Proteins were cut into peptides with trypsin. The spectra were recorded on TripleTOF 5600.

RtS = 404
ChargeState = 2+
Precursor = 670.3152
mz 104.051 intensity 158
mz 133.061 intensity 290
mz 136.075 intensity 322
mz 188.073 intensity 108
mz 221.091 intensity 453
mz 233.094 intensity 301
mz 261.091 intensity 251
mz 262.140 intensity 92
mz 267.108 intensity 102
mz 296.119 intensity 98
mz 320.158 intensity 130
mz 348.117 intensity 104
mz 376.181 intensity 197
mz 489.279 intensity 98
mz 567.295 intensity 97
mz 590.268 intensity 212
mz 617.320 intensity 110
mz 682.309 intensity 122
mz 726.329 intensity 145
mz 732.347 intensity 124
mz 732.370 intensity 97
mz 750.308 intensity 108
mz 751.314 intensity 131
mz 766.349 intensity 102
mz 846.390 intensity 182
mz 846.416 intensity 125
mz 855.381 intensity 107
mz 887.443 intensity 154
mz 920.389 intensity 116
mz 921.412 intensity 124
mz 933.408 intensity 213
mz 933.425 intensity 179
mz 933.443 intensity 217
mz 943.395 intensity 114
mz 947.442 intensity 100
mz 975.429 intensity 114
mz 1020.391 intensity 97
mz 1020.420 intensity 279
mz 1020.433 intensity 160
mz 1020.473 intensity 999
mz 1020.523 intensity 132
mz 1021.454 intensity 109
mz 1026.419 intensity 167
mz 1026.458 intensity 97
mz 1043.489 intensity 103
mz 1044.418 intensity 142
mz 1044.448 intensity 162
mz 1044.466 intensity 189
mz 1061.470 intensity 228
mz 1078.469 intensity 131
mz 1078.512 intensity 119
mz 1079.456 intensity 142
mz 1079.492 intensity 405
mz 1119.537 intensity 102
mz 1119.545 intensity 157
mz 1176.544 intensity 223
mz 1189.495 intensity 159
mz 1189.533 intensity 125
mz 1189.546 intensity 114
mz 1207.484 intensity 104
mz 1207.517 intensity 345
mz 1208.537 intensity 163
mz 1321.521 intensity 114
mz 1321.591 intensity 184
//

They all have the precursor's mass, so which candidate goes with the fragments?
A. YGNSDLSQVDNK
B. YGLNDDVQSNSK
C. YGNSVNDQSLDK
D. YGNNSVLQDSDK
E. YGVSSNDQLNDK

YGVSSNDQLNDK, option E.

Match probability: 0.99
Ions assigned:
136.075 → imm(Y)
221.091 → b2
262.140 → y2
320.158 → b3
376.181 → y3
617.320 → y5
732.347 → y6
846.390 → y7
933.425 → y8
1020.473 → y9
1078.469 → b10
1119.537 → y10
1176.544 → y11